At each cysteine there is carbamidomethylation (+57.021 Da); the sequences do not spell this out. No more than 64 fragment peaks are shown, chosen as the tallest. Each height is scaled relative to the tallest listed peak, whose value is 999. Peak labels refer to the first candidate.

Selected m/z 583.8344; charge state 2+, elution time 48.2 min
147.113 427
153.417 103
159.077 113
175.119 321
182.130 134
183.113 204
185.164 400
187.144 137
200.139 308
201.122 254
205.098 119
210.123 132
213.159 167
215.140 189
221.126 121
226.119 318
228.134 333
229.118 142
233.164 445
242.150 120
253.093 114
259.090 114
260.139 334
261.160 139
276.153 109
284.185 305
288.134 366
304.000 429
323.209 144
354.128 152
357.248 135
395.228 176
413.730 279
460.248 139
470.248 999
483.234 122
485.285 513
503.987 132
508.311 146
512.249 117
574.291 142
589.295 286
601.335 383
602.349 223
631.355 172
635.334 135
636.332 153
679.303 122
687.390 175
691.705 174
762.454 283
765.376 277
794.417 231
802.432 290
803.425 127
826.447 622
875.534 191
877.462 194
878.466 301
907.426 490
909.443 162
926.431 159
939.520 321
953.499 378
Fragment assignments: y1+ +K 147.113 | y3+ +PI 357.248 | y5+ +PM(ox) 601.335 | y7+ +PQ 826.447 | y7++ 413.730 | y8+ +L 939.520 | b2+ +QV 228.134 | y7-CH4SO+ 762.454 | y8-CH4SO+ 875.534 | b2-H2O+ 210.123 | b3-H2O+ 323.209 | a2+ 200.139
Likeliest peptide: QVLPQPM(ox)PIK
ID confidence: 0.98
Mass error: +1.1 ppm; Bonds covered: 5 of 9; Protein: Rabphilin-3A (RPH3A, Q06846); Position in protein: 165-174; Protein's organism: Bos taurus

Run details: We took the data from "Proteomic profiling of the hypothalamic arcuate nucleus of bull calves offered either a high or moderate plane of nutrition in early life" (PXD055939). Sample organism: Bos taurus. Recorded for this sample: material: hypothalamic arcuate nucleus. The proteins were cleaved with trypsin. MS instrument: Q Exactive HF | fragmentation: HCD.